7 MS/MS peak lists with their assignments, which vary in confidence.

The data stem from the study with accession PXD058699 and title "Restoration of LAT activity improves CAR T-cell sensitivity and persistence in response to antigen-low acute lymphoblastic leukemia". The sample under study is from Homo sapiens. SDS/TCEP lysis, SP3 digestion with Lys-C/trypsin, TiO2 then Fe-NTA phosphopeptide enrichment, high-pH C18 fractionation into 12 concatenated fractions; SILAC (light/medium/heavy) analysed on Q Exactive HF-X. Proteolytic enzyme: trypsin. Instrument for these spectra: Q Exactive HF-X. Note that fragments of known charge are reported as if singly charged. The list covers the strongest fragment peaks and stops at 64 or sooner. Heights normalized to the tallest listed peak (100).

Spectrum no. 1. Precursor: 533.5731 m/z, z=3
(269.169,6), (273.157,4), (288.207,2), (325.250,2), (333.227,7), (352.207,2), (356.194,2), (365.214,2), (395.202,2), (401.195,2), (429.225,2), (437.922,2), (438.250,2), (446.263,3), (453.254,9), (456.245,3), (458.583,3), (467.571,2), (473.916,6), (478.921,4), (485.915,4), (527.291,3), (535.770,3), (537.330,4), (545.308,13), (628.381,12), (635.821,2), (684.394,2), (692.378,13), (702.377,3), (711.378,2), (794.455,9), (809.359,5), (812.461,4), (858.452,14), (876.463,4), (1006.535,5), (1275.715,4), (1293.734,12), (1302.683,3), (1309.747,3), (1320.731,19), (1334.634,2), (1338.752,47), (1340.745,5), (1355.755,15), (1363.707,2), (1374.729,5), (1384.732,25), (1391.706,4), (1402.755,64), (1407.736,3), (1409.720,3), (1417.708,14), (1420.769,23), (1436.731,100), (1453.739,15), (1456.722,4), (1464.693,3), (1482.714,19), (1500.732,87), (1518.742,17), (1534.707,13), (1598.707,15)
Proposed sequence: unknown

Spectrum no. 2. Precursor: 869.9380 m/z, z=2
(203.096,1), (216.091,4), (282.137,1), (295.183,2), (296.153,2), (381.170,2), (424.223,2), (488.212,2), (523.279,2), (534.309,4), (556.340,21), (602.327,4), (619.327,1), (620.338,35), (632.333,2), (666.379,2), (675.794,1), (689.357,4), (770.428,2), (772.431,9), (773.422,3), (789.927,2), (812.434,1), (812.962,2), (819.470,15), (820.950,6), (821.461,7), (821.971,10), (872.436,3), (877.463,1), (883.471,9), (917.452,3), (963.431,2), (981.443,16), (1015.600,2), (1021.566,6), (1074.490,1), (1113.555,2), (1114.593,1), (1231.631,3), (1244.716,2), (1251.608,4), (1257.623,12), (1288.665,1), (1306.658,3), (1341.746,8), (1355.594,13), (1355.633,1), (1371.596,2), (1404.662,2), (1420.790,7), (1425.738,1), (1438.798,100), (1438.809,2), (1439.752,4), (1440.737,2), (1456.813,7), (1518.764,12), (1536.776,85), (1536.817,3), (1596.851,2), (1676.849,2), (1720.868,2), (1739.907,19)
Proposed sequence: TTPPTQK[+4.0251]PPS[+79.9663]PPMSGK[+4.0251]
Estimated probability: 0.99
Could also be: none found
Peak labels:
(203.096,1) ?, (216.091,4) ?, (282.137,1) ?, (295.183,2) ?, (296.153,2) ?, (381.170,2) ?, (424.223,2) int. PPTQ, (488.212,2) ?, (523.279,2) ?, (534.309,4) ?, (556.340,21) int. PPTQK[+4.0251], (602.327,4) y6-H2O+, (619.327,1) ?, (620.338,35) y6+, (632.333,2) ?, (666.379,2) ?, (675.794,1) ?, (689.357,4) y7-H3PO4+, (770.428,2) y15-H3PO4++, (772.431,9) ?, (773.422,3) ?, (789.927,2) ?, (812.434,1) ?, (812.962,2) ?, (819.470,15) ?, (820.950,6) parent-H3PO4++, (821.461,7) ?, (821.971,10) ?, (872.436,3) ?, (877.463,1) ?, (883.471,9) y9-H3PO4+, (917.452,3) ?, (963.431,2) y9-H2O+, (981.443,16) y9+, (1015.600,2) ?, (1021.566,6) b10-H3PO4+, (1074.490,1) ?, (1113.555,2) y10+, (1114.593,1) ?, (1231.631,3) ?, (1244.716,2) ?, (1251.608,4) ?, (1257.623,12) ?, (1288.665,1) ?, (1306.658,3) ?, (1341.746,8) y13-H3PO4+, (1355.594,13) ?, (1355.633,1) ?, (1371.596,2) ?, (1404.662,2) ?, (1420.790,7) ?, (1425.738,1) ?, (1438.798,100) y14-H3PO4+, (1438.809,2) ?, (1439.752,4) ?, (1440.737,2) ?, (1456.813,7) ?, (1518.764,12) y14-H2O+, (1536.776,85) y14+, (1536.817,3) ?, (1596.851,2) ?, (1676.849,2) ?, (1720.868,2) ?, (1739.907,19) ?

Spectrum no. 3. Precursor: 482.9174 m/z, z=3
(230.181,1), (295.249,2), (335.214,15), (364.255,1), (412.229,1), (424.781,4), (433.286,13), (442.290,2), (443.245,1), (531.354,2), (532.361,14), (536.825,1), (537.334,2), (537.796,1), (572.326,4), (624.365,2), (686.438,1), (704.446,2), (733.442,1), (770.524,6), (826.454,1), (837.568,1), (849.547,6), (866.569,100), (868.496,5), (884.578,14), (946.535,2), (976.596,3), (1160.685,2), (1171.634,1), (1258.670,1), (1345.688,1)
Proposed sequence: TSSPHK[+4.0251]EES[+79.9663]PK[+4.0251]K[+4.0251]
Estimated probability: 0.75
Could also be: something unlisted, probability 0.25
Peak labels:
(230.181,1) ?, (295.249,2) ?, (335.214,15) ?, (364.255,1) ?, (412.229,1) ?, (424.781,4) ?, (433.286,13) ?, (442.290,2) ?, (443.245,1) ?, (531.354,2) ?, (532.361,14) ?, (536.825,1) ?, (537.334,2) y9-H3PO4++, (537.796,1) y8++, (572.326,4) ?, (624.365,2) y11-H3PO4++, (686.438,1) ?, (704.446,2) ?, (733.442,1) ?, (770.524,6) ?, (826.454,1) ?, (837.568,1) ?, (849.547,6) ?, (866.569,100) ?, (868.496,5) ?, (884.578,14) ?, (946.535,2) ?, (976.596,3) y8-H3PO4+, (1160.685,2) y10-H3PO4+, (1171.634,1) y9+, (1258.670,1) y10+, (1345.688,1) y11+

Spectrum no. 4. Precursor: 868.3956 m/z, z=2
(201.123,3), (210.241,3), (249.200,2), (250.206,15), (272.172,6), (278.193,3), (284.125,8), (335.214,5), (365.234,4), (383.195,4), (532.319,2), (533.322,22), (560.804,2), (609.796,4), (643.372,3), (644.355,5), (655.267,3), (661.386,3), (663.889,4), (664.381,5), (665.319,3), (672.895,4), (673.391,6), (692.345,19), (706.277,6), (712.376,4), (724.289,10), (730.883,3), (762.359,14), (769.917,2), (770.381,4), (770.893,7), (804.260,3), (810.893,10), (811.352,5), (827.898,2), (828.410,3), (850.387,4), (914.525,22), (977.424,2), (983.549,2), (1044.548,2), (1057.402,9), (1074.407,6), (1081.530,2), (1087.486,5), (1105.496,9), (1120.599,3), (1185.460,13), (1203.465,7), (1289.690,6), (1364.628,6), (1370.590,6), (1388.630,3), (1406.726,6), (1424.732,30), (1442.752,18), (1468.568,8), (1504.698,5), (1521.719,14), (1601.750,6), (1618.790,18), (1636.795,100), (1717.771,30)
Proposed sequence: ETGTEHS[+79.9663]PGVQPADVK[+4.0251]
Estimated probability: 0.90
Could also be: none found
Peak labels:
(201.123,3) ?, (210.241,3) ?, (249.200,2) ?, (250.206,15) y2+, (272.172,6) ?, (278.193,3) ?, (284.125,8) int. PAD, (335.214,5) ?, (365.234,4) y3+, (383.195,4) int. PADV, (532.319,2) ?, (533.322,22) y5+, (560.804,2) y11-H3PO4++, (609.796,4) y11++, (643.372,3) y6-H2O+, (644.355,5) y6-NH3+, (655.267,3) b6+, (661.386,3) y6+, (663.889,4) ?, (664.381,5) ?, (665.319,3) y12-H2O++, (672.895,4) ?, (673.391,6) ?, (692.345,19) ?, (706.277,6) ?, (712.376,4) ?, (724.289,10) b7-H3PO4+, (730.883,3) ?, (762.359,14) ?, (769.917,2) ?, (770.381,4) ?, (770.893,7) ?, (804.260,3) b7-H2O+, (810.893,10) ?, (811.352,5) ?, (827.898,2) ?, (828.410,3) ?, (850.387,4) ?, (914.525,22) y9+, (977.424,2) b10-H3PO4+, (983.549,2) y10-H3PO4+, (1044.548,2) ?, (1057.402,9) b10-H2O+, (1074.407,6) ?, (1081.530,2) y10+, (1087.486,5) ?, (1105.496,9) b11-H3PO4+, (1120.599,3) y11-H3PO4+, (1185.460,13) b11-H2O+, (1203.465,7) b11+, (1289.690,6) ?, (1364.628,6) ?, (1370.590,6) ?, (1388.630,3) b14-H3PO4+, (1406.726,6) ?, (1424.732,30) ?, (1442.752,18) ?, (1468.568,8) b14-H2O+, (1504.698,5) ?, (1521.719,14) ?, (1601.750,6) ?, (1618.790,18) ?, (1636.795,100) ?, (1717.771,30) ?

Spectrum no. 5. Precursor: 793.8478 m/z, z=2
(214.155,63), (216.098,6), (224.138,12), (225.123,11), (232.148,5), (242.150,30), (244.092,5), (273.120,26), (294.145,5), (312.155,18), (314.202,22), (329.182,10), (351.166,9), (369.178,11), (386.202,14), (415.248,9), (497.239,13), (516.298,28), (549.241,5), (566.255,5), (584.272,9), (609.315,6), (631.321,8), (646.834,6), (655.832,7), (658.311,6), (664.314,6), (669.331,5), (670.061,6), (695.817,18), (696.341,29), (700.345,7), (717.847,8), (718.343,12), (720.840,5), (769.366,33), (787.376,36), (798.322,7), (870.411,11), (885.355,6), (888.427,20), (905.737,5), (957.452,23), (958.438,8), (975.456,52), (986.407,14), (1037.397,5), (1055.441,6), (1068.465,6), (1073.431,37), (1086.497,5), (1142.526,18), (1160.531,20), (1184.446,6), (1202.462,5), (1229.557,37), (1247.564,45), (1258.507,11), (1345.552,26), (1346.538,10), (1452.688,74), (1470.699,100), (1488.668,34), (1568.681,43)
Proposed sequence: QLSGQSTSS[+79.9663]DTTYK[+4.0251]
Estimated probability: 0.95
Could also be: QLSGQSTS[+79.9663]SDTTYK[+4.0251], probability 0.05
Peak labels for the leading candidate:
(214.155,63) a2+, (216.098,6) int. QS, (224.138,12) b2-H2O+, (225.123,11) b2-NH3+, (232.148,5) ?, (242.150,30) b2+, (244.092,5) ?, (273.120,26) int. SGQ, (294.145,5) ?, (312.155,18) b3-NH3+, (314.202,22) y2+, (329.182,10) b3+, (351.166,9) ?, (369.178,11) b4-NH3+, (386.202,14) b4+, (415.248,9) y3+, (497.239,13) b5-NH3+, (516.298,28) y4+, (549.241,5) ?, (566.255,5) ?, (584.272,9) b6-NH3+, (609.315,6) ?, (631.321,8) y5+, (646.834,6) ?, (655.832,7) ?, (658.311,6) ?, (664.314,6) ?, (669.331,5) ?, (670.061,6) ?, (695.817,18) ?, (696.341,29) ?, (700.345,7) y6-H3PO4+, (717.847,8) ?, (718.343,12) ?, (720.840,5) ?, (769.366,33) ?, (787.376,36) y7-H3PO4+, (798.322,7) y6+, (870.411,11) ?, (885.355,6) y7+, (888.427,20) y8-H3PO4+, (905.737,5) ?, (957.452,23) ?, (958.438,8) ?, (975.456,52) y9-H3PO4+, (986.407,14) y8+, (1037.397,5) ?, (1055.441,6) ?, (1068.465,6) ?, (1073.431,37) y9+, (1086.497,5) ?, (1142.526,18) ?, (1160.531,20) y11-H3PO4+, (1184.446,6) ?, (1202.462,5) ?, (1229.557,37) ?, (1247.564,45) y12-H3PO4+, (1258.507,11) y11+, (1345.552,26) y12+, (1346.538,10) ?, (1452.688,74) ?, (1470.699,100) ?, (1488.668,34) ?, (1568.681,43) ?

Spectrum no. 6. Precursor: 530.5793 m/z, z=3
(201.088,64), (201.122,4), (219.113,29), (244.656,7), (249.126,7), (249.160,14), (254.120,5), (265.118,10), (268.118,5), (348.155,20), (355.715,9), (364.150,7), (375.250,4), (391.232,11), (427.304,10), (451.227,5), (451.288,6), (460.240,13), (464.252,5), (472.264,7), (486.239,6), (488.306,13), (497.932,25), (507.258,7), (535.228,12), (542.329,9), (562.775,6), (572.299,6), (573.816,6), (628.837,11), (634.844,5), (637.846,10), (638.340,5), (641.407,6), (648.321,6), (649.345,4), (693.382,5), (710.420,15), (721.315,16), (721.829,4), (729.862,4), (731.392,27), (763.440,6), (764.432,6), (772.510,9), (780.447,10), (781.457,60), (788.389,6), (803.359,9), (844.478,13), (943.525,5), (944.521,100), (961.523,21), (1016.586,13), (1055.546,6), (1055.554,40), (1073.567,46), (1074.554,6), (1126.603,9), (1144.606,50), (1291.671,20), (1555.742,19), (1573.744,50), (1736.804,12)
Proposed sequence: AEFAEYAS[+79.9663]VDR[+6.0201]NK[+4.0251]
Estimated probability: 0.65
Could also be: something unlisted, probability 0.35
Peak labels:
(201.088,64) b2+, (201.122,4) ?, (219.113,29) int. FA, (244.656,7) ?, (249.126,7) ?, (249.160,14) ?, (254.120,5) ?, (265.118,10) ?, (268.118,5) ?, (348.155,20) b3+, (355.715,9) y6-H3PO4++, (364.150,7) int. AEY, (375.250,4) ?, (391.232,11) y7-H3PO4++, (427.304,10) y3+, (451.227,5) ?, (451.288,6) ?, (460.240,13) ?, (464.252,5) ?, (472.264,7) ?, (486.239,6) ?, (488.306,13) ?, (497.932,25) ?, (507.258,7) ?, (535.228,12) ?, (542.329,9) y4+, (562.775,6) ?, (572.299,6) ?, (573.816,6) ?, (628.837,11) ?, (634.844,5) ?, (637.846,10) ?, (638.340,5) ?, (641.407,6) y5+, (648.321,6) ?, (649.345,4) ?, (693.382,5) ?, (710.420,15) y6-H3PO4+, (721.315,16) ?, (721.829,4) ?, (729.862,4) ?, (731.392,27) ?, (763.440,6) ?, (764.432,6) ?, (772.510,9) ?, (780.447,10) ?, (781.457,60) y7-H3PO4+, (788.389,6) ?, (803.359,9) ?, (844.478,13) ?, (943.525,5) ?, (944.521,100) y8-H3PO4+, (961.523,21) ?, (1016.586,13) ?, (1055.546,6) ?, (1055.554,40) ?, (1073.567,46) y9-H3PO4+, (1074.554,6) ?, (1126.603,9) ?, (1144.606,50) y10-H3PO4+, (1291.671,20) y11-H3PO4+, (1555.742,19) ?, (1573.744,50) ?, (1736.804,12) ?

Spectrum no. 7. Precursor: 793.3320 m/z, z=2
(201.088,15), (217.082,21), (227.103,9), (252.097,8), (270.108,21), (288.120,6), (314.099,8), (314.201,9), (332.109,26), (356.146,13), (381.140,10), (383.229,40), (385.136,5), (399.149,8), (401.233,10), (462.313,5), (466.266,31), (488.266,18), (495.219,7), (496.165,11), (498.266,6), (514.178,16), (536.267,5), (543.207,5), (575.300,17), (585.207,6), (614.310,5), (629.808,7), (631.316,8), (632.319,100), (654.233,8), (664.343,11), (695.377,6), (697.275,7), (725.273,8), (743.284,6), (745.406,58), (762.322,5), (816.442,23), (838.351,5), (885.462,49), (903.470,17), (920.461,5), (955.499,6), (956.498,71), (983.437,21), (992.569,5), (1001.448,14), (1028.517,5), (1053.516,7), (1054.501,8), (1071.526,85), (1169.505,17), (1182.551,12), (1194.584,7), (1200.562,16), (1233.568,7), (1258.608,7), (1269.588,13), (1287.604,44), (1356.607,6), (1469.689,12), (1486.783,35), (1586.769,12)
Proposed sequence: EASEDAS[+79.9663]ALGSSSYK[+4.0251]
Estimated probability: 0.99
Could also be: none found
Peak labels:
(201.088,15) b2+, (217.082,21) int. SE, (227.103,9) ?, (252.097,8) ?, (270.108,21) b3-H2O+, (288.120,6) b3+, (314.099,8) int. SED-H2O, (314.201,9) y2+, (332.109,26) int. SED, (356.146,13) ?, (381.140,10) ?, (383.229,40) ?, (385.136,5) ?, (399.149,8) b4-H2O+, (401.233,10) y3+, (462.313,5) ?, (466.266,31) ?, (488.266,18) y4+, (495.219,7) ?, (496.165,11) ?, (498.266,6) ?, (514.178,16) b5-H2O+, (536.267,5) y11-H3PO4++, (543.207,5) ?, (575.300,17) y5+, (585.207,6) ?, (614.310,5) y6-H2O+, (629.808,7) ?, (631.316,8) ?, (632.319,100) y6+, (654.233,8) ?, (664.343,11) ?, (695.377,6) ?, (697.275,7) ?, (725.273,8) ?, (743.284,6) b8-H3PO4+, (745.406,58) y7+, (762.322,5) ?, (816.442,23) y8+, (838.351,5) ?, (885.462,49) y9-H3PO4+, (903.470,17) ?, (920.461,5) ?, (955.499,6) ?, (956.498,71) y10-H3PO4+, (983.437,21) y9+, (992.569,5) ?, (1001.448,14) ?, (1028.517,5) ?, (1053.516,7) ?, (1054.501,8) ?, (1071.526,85) y11-H3PO4+, (1169.505,17) y11+, (1182.551,12) ?, (1194.584,7) ?, (1200.562,16) y12-H3PO4+, (1233.568,7) ?, (1258.608,7) ?, (1269.588,13) ?, (1287.604,44) y13-H3PO4+, (1356.607,6) ?, (1469.689,12) ?, (1486.783,35) ?, (1586.769,12) ?